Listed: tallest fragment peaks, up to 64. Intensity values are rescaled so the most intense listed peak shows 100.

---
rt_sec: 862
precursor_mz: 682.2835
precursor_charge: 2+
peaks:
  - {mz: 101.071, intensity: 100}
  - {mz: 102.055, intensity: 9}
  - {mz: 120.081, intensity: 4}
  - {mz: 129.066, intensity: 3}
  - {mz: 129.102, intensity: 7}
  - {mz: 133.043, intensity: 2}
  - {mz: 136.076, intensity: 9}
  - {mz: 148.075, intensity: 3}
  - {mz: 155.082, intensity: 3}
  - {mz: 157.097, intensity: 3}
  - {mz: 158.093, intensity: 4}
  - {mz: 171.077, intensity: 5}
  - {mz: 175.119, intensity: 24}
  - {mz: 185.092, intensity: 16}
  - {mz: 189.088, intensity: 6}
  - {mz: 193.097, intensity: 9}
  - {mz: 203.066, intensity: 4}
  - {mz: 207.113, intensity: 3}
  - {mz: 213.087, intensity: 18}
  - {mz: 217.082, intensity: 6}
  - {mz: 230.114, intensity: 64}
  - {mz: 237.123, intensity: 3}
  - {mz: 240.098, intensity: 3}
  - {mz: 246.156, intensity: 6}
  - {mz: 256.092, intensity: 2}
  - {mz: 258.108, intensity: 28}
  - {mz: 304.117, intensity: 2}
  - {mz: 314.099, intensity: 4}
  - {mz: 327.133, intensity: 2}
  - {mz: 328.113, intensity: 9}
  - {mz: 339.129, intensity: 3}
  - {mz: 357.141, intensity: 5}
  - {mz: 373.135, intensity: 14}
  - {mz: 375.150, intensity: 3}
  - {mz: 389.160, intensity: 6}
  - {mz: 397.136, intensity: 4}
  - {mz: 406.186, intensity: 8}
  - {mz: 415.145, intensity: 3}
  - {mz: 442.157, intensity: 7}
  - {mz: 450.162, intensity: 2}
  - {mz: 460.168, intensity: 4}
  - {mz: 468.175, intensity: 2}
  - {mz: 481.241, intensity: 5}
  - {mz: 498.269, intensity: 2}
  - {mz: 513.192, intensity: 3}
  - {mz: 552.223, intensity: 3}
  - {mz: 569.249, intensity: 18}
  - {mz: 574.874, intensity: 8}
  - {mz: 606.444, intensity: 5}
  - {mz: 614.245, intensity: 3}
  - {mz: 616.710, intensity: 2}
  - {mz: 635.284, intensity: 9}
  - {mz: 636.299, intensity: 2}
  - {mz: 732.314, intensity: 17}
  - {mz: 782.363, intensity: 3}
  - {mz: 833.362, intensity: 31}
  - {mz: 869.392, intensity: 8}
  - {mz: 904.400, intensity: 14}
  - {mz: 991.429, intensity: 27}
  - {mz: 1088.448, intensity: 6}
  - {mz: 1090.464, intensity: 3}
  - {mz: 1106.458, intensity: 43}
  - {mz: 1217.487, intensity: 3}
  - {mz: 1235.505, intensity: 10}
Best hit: [+57.0215]-AEDSATYYC[+57.0215]AR 80% / another sequence or form 20%
What each peak is: 101.071 = a1, 102.055 = immonium E, 129.066 = b1, 133.043 = immonium C(cam), 136.076 = immonium Y, 158.093 = y1-17, 175.119 = y1, 203.066 = DS internal, 230.114 = a2, 240.098 = b2-18, 246.156 = y2, 258.108 = b2, 327.133 = YY internal, 373.135 = b3, 375.150 = DSAT internal, 389.160 = y3-17, 406.186 = y3, 442.157 = b4-18, 460.168 = b4, 513.192 = b5-18, 552.223 = y4-17, 569.249 = y4, 614.245 = b6-18, 732.314 = y5, 833.362 = y6, 904.400 = y7, 991.429 = y8, 1088.448 = y9-18, 1106.458 = y9, 1217.487 = y10-18, 1235.505 = y10

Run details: Enzyme: trypsin. MS instrument: Q Exactive HF | fragmentation: HCD.